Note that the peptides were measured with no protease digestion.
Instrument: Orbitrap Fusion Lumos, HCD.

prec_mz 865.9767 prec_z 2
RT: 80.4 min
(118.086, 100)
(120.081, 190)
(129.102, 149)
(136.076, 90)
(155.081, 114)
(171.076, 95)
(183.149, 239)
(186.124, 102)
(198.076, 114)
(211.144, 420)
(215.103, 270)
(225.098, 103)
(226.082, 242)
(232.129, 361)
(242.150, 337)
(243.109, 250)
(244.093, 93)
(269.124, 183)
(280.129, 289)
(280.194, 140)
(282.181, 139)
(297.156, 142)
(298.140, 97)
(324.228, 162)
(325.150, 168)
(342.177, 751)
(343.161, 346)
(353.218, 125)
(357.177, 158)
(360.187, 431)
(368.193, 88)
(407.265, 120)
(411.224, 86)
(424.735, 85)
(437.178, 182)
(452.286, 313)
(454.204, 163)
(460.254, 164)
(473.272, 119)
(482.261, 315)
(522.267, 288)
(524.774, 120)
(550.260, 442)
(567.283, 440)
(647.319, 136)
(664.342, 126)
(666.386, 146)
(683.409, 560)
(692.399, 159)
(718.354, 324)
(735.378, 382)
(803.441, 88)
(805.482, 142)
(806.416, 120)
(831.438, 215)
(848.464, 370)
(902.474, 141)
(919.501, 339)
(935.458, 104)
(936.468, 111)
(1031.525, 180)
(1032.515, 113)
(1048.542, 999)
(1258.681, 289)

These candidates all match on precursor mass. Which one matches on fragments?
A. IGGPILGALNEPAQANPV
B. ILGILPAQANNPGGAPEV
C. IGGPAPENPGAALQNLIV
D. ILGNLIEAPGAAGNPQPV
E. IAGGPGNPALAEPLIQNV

Select E (IAGGPGNPALAEPLIQNV).

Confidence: 0.99
Fragment assignments:
118.086  y1
232.129  y2
360.187  y3
473.272  y4
683.409  y6
242.150  b3
567.283  b7
664.342  b8
735.378  b9
848.464  b10
919.501  b11
1048.542  b12
1258.681  b14
215.103  y2-NH3
342.177  y3-H2O
343.161  y3-NH3
666.386  y6-NH3
550.260  b7-NH3
647.319  b8-NH3
718.354  b9-NH3
831.438  b10-NH3
902.474  b11-NH3
1031.525  b12-NH3
155.081  int(GP)
183.149  int(PL-CO)
211.144  int(PL)
243.109  int(QN)
269.124  int(PGN)
280.129  int(AEP-H2O)
282.181  int(PAL)
298.140  int(AEP)
324.228  int(PLI)
353.218  int(PALA)
411.224  int(LAEP)
452.286  int(PLIQ)
482.261  int(PALAE)